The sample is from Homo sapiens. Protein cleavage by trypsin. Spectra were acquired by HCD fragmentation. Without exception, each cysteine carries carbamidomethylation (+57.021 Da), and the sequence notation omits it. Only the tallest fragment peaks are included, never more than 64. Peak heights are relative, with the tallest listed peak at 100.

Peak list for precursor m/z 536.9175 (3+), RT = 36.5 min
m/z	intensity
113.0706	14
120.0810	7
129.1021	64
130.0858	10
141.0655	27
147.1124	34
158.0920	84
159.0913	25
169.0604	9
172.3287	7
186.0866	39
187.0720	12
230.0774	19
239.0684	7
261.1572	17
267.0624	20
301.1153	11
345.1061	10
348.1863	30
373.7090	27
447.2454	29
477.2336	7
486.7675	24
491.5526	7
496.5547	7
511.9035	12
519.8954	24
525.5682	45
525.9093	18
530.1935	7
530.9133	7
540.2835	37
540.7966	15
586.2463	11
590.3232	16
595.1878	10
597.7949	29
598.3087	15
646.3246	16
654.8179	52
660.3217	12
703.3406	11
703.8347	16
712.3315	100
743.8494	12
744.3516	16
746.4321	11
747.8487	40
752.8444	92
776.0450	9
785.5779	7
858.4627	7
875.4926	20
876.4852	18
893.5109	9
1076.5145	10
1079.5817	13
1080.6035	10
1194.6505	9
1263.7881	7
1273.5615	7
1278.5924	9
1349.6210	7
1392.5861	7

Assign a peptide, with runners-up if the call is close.
NADNDWFRLESNK
Conf.: near certain, 99%
Alternative assignments: none

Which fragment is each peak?
y11^2 at 712.3315, a2 at 158.0920, y1-H2O at 129.1021, y10^2 at 654.8179, y12^2 at 747.8487, b2 at 186.0866, y8^2 at 540.2835, y1 at 147.1124, y3 at 348.1863, y7^2 at 447.2454, y9^2 at 597.7949, y6^2 at 373.7090, imm(W) at 159.0913, internal-DN at 230.0774, y2 at 261.1572, y5 at 590.3232, internal-AD at 187.0720, b3 at 301.1153, y1-NH3 at 130.0858, internal-DND at 345.1061, b2-NH3 at 169.0604, imm(F) at 120.0810, y4 at 477.2336, prec-H2O^3 at 530.9133

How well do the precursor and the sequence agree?
The m/z should be 536.9182 in theory, so the error is -1.3 ppm.

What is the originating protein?
Ubiquitin-fold modifier-conjugating enzyme 1 (UFC1, Q9Y3C8), residues 48 to 60.

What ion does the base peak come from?
Assignment for m/z 712.3315: y11^2, i.e. the last 11 residues (DNDWFRLESNK), charge 2+.

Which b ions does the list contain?
b2 and b3.